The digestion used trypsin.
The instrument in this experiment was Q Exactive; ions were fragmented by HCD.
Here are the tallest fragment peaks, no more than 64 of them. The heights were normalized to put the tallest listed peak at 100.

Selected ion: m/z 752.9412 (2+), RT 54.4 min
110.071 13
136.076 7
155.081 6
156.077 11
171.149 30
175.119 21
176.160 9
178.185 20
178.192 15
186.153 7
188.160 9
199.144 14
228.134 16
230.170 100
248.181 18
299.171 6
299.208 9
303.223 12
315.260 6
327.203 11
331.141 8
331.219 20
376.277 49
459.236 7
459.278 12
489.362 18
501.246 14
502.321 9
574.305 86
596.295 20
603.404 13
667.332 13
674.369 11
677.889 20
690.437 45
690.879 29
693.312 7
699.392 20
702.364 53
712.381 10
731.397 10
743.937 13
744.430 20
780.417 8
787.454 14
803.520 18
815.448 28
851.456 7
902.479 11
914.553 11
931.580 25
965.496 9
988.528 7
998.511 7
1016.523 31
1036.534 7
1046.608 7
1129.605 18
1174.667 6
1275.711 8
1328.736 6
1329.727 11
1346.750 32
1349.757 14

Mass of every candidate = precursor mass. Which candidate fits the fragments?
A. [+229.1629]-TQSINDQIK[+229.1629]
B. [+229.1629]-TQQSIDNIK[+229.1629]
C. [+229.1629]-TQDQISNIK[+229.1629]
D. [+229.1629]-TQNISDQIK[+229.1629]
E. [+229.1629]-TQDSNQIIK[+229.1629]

Choose C, [+229.1629]-TQDQISNIK[+229.1629]. Matched b and y fragment ions: 8 for A, 12 for B, 16 for C, 8 for D and 10 for E.

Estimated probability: 0.99
Labelled peaks: y1 = 376.277, y2 = 489.362, y3 = 603.404, y4 = 690.437, y5 = 803.520, y6 = 931.580, y7 = 1046.608, y8 = 1174.667, b1 = 331.219, b2 = 459.278, b3 = 574.305, b4 = 702.364, b5 = 815.448, b6 = 902.479, b7 = 1016.523, b8 = 1129.605, y6-NH3 = 914.553, b7-H2O = 998.511, a1 = 303.223, a4 = 674.369, a5 = 787.454, a7 = 988.528, p-H2O++ = 743.937, p-NH3++ = 744.430, internal NI = 228.134, whole tag = 230.170